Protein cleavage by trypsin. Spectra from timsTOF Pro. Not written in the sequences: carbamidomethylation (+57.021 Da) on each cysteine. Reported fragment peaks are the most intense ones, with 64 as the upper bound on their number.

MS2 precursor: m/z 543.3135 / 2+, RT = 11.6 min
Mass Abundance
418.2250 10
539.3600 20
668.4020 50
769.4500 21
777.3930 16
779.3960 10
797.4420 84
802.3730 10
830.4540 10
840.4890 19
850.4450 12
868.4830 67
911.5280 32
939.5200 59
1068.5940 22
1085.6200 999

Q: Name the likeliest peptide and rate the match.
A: RVAVLEEAAK, probability 99%

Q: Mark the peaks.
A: 418.23 is y4, 539.36 is b5, 668.40 is b6, 769.45 is a7, 797.44 is b7, 830.45 is y8, 840.49 is a8, 868.48 is b8, 939.52 is b9, 1085.62 is precursor